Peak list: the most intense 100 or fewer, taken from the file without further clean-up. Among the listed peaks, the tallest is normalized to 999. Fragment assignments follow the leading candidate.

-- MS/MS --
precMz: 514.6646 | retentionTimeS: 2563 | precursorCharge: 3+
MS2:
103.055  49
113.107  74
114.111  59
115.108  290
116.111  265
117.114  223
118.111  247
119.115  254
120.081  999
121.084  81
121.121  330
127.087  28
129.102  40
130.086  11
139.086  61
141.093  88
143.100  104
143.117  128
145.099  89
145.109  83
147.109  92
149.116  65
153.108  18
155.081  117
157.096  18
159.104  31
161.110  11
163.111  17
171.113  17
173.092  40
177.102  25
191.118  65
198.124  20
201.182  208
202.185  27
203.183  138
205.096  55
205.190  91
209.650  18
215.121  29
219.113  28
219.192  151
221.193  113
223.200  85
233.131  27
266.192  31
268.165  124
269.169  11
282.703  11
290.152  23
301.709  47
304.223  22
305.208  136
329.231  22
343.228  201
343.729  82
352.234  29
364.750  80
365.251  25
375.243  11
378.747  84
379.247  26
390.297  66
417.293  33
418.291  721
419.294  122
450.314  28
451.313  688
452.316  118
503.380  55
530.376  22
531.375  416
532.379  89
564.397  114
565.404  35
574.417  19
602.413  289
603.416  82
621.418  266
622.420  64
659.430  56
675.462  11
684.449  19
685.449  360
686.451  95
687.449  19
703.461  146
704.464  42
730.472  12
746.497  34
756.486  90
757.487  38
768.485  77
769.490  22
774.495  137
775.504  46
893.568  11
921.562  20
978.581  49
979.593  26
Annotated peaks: 451.313 is y1, 564.397 is y2, 282.703 is y2(2+), 621.418 is y3, 768.485 is y4, 418.291 is b1, 531.375 is b2, 602.413 is b3, 703.461 is b4, 774.495 is b5, 921.562 is b6, 978.581 is b7, 685.449 is b4-H2O, 756.486 is b5-H2O, 390.297 is a1, 503.380 is a2, 574.417 is a3, 675.462 is a4, 746.497 is a5, 893.568 is a6, 155.081 is internal AT-H2O, 173.092 is internal AT, 177.102 is internal FG-CO, 191.118 is internal AF-CO, 205.096 is internal FG, 219.113 is internal AF, 305.208 is cleaved tag, 113.107 is reporter, 114.111 is reporter, 115.108 is reporter, 116.111 is reporter, 117.114 is reporter, 118.111 is reporter, 119.115 is reporter, 121.121 is reporter, 419.294 is b1 isotope, 452.316 is y1 isotope, 532.379 is b2 isotope, 565.404 is y2 isotope, 603.416 is b3 isotope, 622.420 is y3 isotope, 686.451 is b4-H2O isotope, 687.449 is b4-H2O 2nd isotope, 704.464 is b4 isotope, 757.487 is b5-H2O isotope, 769.490 is y4 isotope, 775.504 is b5 isotope, 979.593 is b7 isotope
Call: [iTRAQ8plex]-LLATAFGIK[iTRAQ8plex]
Posterior probability: 99%
Other contenders: none found
PTMs: an iTRAQ 8-plex tag on the N-terminus and an iTRAQ 8-plex tag on K9
Chemical formula: C59[13C]14H124N16[15N]2O17
Precursor error: -5.3 ppm
Explained intensity: 63%
Backbone bonds with an ion: 8 of 8
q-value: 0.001
Source protein: Phosphofructokinase (MAE_38160, B0JPR4)
Species: Microcystis aeruginosa
Observed mass: 1540.972 Da
Order not shown by the fragments: none

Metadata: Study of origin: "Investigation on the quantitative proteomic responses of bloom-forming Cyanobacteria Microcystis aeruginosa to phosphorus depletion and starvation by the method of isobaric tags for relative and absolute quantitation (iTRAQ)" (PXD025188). The sample analysed here came from Microcystis aeruginosa. Proteins were cut into peptides with trypsin. The fragmentation method was HCD, and the measurements were made on Q Exactive HF.